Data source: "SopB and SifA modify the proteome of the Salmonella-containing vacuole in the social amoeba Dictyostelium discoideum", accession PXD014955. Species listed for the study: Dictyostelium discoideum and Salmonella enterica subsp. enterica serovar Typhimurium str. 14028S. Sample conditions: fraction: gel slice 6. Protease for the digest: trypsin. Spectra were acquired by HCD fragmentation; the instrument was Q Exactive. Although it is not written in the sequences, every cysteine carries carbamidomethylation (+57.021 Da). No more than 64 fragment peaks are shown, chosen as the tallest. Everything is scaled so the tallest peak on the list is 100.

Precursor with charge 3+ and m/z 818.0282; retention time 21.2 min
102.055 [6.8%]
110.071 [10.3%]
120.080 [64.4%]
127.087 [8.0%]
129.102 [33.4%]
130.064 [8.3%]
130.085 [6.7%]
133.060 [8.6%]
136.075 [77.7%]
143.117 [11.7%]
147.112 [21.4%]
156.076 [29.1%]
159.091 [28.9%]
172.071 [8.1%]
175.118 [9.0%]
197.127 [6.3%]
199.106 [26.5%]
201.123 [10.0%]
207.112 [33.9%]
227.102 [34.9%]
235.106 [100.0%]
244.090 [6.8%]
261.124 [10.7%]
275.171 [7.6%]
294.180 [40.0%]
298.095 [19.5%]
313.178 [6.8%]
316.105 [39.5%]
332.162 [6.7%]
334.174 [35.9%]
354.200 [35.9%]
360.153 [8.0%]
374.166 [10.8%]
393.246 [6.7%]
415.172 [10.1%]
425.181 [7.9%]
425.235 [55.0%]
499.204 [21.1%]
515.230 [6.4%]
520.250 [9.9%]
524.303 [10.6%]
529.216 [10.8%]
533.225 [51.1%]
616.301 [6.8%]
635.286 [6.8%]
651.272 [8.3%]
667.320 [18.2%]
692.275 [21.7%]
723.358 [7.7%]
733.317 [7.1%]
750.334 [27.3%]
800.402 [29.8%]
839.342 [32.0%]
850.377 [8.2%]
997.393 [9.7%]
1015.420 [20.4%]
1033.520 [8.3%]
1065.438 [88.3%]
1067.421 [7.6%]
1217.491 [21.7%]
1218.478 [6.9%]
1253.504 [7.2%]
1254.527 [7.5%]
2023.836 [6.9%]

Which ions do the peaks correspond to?
102.055 -> E immonium | 110.071 -> H immonium | 120.080 -> F immonium | 136.075 -> Y immonium | 156.076 -> y1 | 159.091 -> W immonium | 199.106 -> internal TP | 207.112 -> a2 | 227.102 -> internal PE | 235.106 -> b2 | 261.124 -> internal M(ox)L | 298.095 -> y2-H2O | 316.105 -> y2 | 332.162 -> internal M(ox)LA | 334.174 -> b3 | 374.166 -> internal PEF | 415.172 -> y3 | 425.181 -> internal FYN | 520.250 -> b4 | 529.216 -> y4 | 533.225 -> y8^2 | 651.272 -> internal PEFYN | 667.320 -> b5 | 692.275 -> y5 | 750.334 -> internal PEFYNV | 839.342 -> y6 | 850.377 -> b8-H2O | 1015.420 -> b9 | 1065.438 -> y8 | 1253.504 -> y10

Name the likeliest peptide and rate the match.
YAVWFGGSM(ox)LASTPEFYNVCH
Estimated probability: 0.99

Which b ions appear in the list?
b2, b3, b4, b5 and b9.

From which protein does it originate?
Actin-related protein 3 (arpC, P42528, Dictyostelium discoideum), residues 375 to 395.

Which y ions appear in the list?
y1, y2, y3, y4, y5, y6, y8 and y10.